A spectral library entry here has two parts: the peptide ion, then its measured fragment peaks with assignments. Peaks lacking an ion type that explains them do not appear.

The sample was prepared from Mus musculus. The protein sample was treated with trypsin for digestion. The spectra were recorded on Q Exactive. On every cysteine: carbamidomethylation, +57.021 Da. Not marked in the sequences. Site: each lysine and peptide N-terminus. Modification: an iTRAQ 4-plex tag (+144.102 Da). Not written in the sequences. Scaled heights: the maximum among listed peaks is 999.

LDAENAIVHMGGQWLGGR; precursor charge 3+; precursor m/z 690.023
102.055  269 = immonium E, 104.053  193 = immonium M, 110.071  796 = immonium H, 145.109  701 = cleaved tag, 158.093  189 = y1-NH3, 159.092  359 = immonium W,
175.119  999 = y1, 258.193  144 = b1, 373.218  238 = b2, 402.248  158 = y4, 444.256  173 = b3, 573.299  233 = b4,
687.344  516 = b5, 758.383  997 = b6, 830.427  736 = y8, 871.472  482 = b7, 961.468  766 = y9, 1098.528  410 = y10
Conf.: secure

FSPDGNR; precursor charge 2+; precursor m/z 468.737
112.087  43 = immonium R-NH3, 145.108  580 = cleaved tag, 158.093  95 = y1-NH3, 175.119  333 = y1, 264.183  79 = a1, 270.109  42 = internal PDG,
272.136  46 = y2-NH3, 292.178  134 = b1, 300.119  25 = internal SPD, 329.157  93 = y3-NH3, 346.183  999 = y3, 351.215  28 = a2,
379.210  81 = b2, 384.151  54 = internal PDGN, 444.184  57 = y4-NH3, 459.730  28 = prec-H2O++, 461.210  51 = y4, 541.237  130 = y5-NH3,
558.264  247 = y5, 591.291  106 = b4, 627.286  22 = y6-H2O, 628.270  51 = y6-NH3, 645.296  383 = y6, 648.312  33 = b5,
762.354  44 = b6
Conf.: secure

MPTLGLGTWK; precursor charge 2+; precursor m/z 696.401
145.108  999 = cleaved tag, 159.091  108 = immonium W, 171.113  107 = internal LG, 181.097  110 = internal PT-H2O, 199.108  109 = internal PT, 248.155  280 = a1,
276.149  307 = b1, 291.215  596 = y1, 369.213  96 = internal PTLG, 456.238  80 = b3-H2O, 460.268  54 = y2-NH3, 474.252  94 = b3,
477.294  557 = y2, 578.344  201 = y3, 617.353  91 = y4-H2O, 635.364  510 = y4, 644.356  97 = b5, 748.448  159 = y5,
757.447  33 = b6, 787.458  74 = y6-H2O, 805.470  513 = y6, 900.544  36 = y7-H2O, 918.553  235 = y7, 1001.591  42 = y8-H2O,
1019.601  139 = y8, 1098.645  102 = y9-H2O, 1116.653  506 = y9
Conf.: secure

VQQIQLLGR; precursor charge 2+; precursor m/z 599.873
101.071  42 = immonium Q, 145.109  999 = cleaved tag, 158.093  66 = y1-NH3, 175.119  267 = y1, 215.114  39 = y2-NH3, 216.182  106 = a1,
232.140  90 = y2, 244.177  131 = b1, 328.198  44 = y3-NH3, 345.224  71 = y3, 355.234  34 = internal IQL, 372.236  87 = b2,
458.309  75 = y4, 472.298  43 = a3, 500.293  162 = b3, 569.341  42 = y5-NH3, 586.367  148 = y5, 591.361  91 = prec-NH3++,
596.357  40 = b4-NH3, 613.379  104 = b4, 699.452  150 = y6, 741.439  112 = b5, 810.486  38 = y7-NH3, 827.509  234 = y7,
854.523  47 = b6, 938.545  139 = y8-NH3, 955.568  565 = y8
Conf.: secure